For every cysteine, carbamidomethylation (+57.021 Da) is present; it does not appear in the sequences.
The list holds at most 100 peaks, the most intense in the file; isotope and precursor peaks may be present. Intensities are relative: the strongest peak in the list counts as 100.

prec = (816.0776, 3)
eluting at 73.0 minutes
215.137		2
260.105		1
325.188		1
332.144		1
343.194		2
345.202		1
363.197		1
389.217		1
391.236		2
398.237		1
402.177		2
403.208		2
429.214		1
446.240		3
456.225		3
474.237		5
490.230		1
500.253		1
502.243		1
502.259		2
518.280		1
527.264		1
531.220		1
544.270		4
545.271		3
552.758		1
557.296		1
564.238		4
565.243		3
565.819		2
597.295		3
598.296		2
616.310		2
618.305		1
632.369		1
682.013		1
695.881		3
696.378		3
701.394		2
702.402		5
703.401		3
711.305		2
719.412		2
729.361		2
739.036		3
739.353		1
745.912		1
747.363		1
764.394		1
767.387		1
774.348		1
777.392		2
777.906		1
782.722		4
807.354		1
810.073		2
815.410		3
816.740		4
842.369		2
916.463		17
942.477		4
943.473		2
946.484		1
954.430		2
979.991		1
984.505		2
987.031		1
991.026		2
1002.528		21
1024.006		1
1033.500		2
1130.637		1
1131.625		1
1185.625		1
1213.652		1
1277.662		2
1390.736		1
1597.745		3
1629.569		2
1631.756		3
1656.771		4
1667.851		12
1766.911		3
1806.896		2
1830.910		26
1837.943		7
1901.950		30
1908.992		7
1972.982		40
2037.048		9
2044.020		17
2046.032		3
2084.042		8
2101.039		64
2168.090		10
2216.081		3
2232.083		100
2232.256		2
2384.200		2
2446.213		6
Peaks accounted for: 215.137 is b2, 260.105 is internal-MGA, 391.236 is y3, 446.240 is a5, 456.225 is b5-H2O, 474.237 is b5, 527.264 is b6-H2O, 557.296 is y11-NH3 2+, 565.819 is y11 2+, 616.310 is b7, 695.881 is y13 2+, 696.378 is y13 2+ iso1, 701.394 is y7-H2O, 719.412 is y7, 810.073 is parent-H2O 3+, 942.477 is y17-H2O 2+, 984.505 is y10-H2O, 1002.528 is y10, 1213.652 is y12-CH4SO, 1277.662 is y12, 1390.736 is y13, 1667.851 is y15, 1766.911 is y16-CH4SO, 1830.910 is y16, 1837.943 is y17-CH4SO, 1901.950 is y17, 1908.992 is y18-CH4SO, 1972.982 is y18, 2037.048 is y20-CH4SO, 2044.020 is y19, 2084.042 is y20-NH3, 2101.039 is y20, 2168.090 is y21-CH4SO, 2232.083 is y21, 2446.213 is parent
Ranking: {"TLMGAAAYNYIM[Oxidation]KPADSGALIMK": 0.99}
Theoretical neutral mass: 2445.2106 Da
Precursor error: +0.1 ppm
Matched intensity: 74%
Backbone bonds with an ion: 13 of 22
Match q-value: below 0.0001
Neutral mass: 2445.211 Da
Order not shown by the fragments: T1-L2, N9-Y10, P14-D16, S17-L20, I21-K23

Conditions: The study characterises the proteome of rainbow trout coelomic fluid and looks for proteins that explain why salmonid eggs stay viable after ovulation. Coelomic fluid from three salmonid species was compared with ovarian fluid from non-salmonid fishes. Rainbow trout coelomic fluid was also fractionated by gel filtration and anion exchange, and the fractions that preserved egg viability were analysed. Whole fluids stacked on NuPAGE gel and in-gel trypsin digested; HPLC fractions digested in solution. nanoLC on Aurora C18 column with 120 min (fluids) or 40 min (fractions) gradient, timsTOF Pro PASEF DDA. Enzyme used for proteolysis: trypsin. The mass spectrometer was timsTOF Pro.